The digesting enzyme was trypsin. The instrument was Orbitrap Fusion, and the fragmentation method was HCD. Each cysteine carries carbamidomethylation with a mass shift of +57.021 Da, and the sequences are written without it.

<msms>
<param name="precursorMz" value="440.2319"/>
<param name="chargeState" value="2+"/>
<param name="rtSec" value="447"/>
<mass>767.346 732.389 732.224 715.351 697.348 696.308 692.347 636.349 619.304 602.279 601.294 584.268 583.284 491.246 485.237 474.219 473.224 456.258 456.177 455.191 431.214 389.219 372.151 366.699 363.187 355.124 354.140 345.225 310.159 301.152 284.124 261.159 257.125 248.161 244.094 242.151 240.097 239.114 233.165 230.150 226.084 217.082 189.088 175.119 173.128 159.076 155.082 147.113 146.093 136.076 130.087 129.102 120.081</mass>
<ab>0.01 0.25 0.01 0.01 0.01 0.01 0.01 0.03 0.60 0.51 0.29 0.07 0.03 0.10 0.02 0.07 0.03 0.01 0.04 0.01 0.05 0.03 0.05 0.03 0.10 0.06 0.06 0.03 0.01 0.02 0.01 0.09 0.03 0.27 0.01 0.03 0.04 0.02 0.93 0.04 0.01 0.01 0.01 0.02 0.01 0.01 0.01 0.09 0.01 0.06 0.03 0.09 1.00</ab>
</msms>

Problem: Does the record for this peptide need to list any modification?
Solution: None to report.

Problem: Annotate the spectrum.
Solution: 147.113 -> y_1; 248.161 -> y_2; 363.187 -> y_3; 491.246 -> y_4; 619.304 -> y_5; 310.159 -> y_5++; 732.389 -> y_6; 366.699 -> y_6++; 261.159 -> b_2; 389.219 -> b_3; 129.102 -> y_1-H2O; 130.087 -> y_1-NH3; 230.150 -> y_2-H2O; 474.219 -> y_4-NH3; 601.294 -> y_5-H2O; 602.279 -> y_5-NH3; 301.152 -> y_5-H2O++; 233.165 -> a_2; 189.088 -> int DT-CO; 217.082 -> int DT; 242.151 -> int IQ; 244.094 -> int QD; 257.125 -> int QQ; 372.151 -> int QQD; 485.237 -> int IQQD; 120.081 -> imm. F

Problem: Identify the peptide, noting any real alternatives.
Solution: FIQQDTK (very strong)

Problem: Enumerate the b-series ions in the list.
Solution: b2 and b3.